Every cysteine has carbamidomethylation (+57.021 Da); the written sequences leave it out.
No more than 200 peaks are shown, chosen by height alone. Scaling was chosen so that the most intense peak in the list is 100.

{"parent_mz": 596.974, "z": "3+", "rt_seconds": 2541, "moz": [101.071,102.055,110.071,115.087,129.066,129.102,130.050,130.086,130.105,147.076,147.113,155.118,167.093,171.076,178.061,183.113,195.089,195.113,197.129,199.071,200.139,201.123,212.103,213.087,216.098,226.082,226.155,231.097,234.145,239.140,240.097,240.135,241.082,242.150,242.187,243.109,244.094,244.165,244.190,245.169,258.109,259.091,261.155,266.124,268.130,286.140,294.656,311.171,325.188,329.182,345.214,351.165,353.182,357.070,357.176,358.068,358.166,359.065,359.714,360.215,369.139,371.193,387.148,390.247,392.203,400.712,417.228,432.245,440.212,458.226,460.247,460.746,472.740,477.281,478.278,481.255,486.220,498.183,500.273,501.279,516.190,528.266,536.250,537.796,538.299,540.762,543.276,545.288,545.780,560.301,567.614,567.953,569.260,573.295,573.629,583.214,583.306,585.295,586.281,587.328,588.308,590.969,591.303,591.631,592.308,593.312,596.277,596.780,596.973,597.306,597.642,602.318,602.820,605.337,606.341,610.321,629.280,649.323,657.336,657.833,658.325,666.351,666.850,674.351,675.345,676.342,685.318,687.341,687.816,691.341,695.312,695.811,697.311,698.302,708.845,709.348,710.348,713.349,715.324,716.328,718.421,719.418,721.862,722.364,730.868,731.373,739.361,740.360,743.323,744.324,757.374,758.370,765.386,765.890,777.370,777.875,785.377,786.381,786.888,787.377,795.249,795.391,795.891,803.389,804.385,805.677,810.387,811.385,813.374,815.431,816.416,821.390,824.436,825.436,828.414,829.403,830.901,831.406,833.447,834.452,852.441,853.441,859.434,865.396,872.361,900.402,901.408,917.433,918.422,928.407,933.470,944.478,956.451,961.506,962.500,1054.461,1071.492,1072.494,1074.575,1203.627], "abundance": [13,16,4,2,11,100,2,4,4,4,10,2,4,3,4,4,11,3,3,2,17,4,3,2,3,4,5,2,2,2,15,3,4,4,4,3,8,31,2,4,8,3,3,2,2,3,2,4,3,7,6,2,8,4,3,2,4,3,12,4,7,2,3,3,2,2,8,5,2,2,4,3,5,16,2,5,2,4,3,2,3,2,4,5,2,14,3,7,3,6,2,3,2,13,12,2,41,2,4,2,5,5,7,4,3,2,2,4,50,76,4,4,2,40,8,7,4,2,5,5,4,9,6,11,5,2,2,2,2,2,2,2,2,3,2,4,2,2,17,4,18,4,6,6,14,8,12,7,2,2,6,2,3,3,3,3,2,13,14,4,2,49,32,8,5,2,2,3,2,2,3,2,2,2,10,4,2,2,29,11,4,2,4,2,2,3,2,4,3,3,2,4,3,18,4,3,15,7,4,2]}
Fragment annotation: y1 = 147.113, y2 = 234.145, y3 = 390.247, y4 = 477.281, y4(2+) = 239.140, y5 = 605.337, y6 = 718.421, y6(2+) = 359.714, y7 = 833.447, y7(2+) = 417.228, y8 = 961.506, y8(2+) = 481.255, y9 = 1074.575, y9(2+) = 537.796, y10 = 1203.627, y10(2+) = 602.318, y11(2+) = 666.351, y12(2+) = 730.868, y13(2+) = 795.391, y14(2+) = 859.434, y14(3+) = 573.295, b2 = 200.139, b3 = 329.182, b4 = 458.226, b5 = 586.281, b6 = 715.324, b6(2+) = 358.166, b7 = 828.414, b9 = 1071.492, b9(2+) = 536.250, y1-H2O = 129.102, y1-NH3 = 130.086, y4-NH3 = 460.247, y5-H2O = 587.328, y5-NH3 = 588.308, y5-NH3(2+) = 294.656, y7-H2O = 815.431, y7-NH3 = 816.416, y8-NH3 = 944.478, y8-NH3(2+) = 472.740, y11-H2O(2+) = 657.336, y12-H2O(2+) = 721.862, y12-NH3(2+) = 722.364, y13-H2O(2+) = 786.381, y13-NH3(2+) = 786.888, b2-NH3 = 183.113, b3-H2O = 311.171, b4-H2O = 440.212, b5-NH3 = 569.260, b6-H2O = 697.311, b6-NH3 = 698.302, b7-NH3 = 811.385, b9-NH3 = 1054.461, b12-H2O(2+) = 691.341, parent-H2O(3+) = 590.969, parent-NH3(3+) = 591.303, parent(3+) = 596.973, int. QS = 216.098, int. EE-CO = 231.097, int. EE-H2O = 241.082, int. LQ = 242.150, int. QD = 244.094, int. EE = 259.091, int. LQD = 357.176, int. EEQ-H2O = 369.139, int. EEQ = 387.148, int. ELQD = 486.220, int. EEQE = 516.190, immonium Q = 101.071, immonium E = 102.055, y1-H2O+i = 130.105, y6(2+)+i = 360.215, y9(2+)+i = 538.299, y14(3+)+i = 573.629, parent(3+)+i = 597.306, parent(3+)+2i = 597.642, y10(2+)+i = 602.820, y5+i = 606.341, y11-H2O(2+)+i = 657.833, y11(2+)+i = 666.850, b6+i = 716.328, y12(2+)+i = 731.373, y13(2+)+i = 795.891, y7+i = 834.452, y8+i = 962.500, b9+i = 1072.494
Candidates, best first:
- AKEEQELQDIQSRSK: 99%
Mods: none; Elemental formula: C73H125N23O29; Matched intensity: 65%; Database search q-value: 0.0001; Protein: Isoform 4 of Neuronal membrane glycoprotein M6-b (GPM6B, Q13491-4); Residues: 307-321; Protein's organism: Homo sapiens; Observed mass: 1787.900 Da; Order not fixed by the main ion series: none
Probably co-isolated: EQLKEELNENQSTPK, 3+, precursor 596.30. Ions: y2 = 244.165, b2 = 258.109, y3 = 345.214, b3 = 371.193, y4 = 432.245, y5 = 560.301, b6 = 757.374, y7 = 803.389, y8 = 917.433

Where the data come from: Sample from Homo sapiens. Recorded for this sample: material: brain; extract: sarkosyl-insoluble fraction; method: label-free LC-MS/MS, Q Exactive Plus. Proteins were cut into peptides with trypsin. Peptides were fragmented with HCD.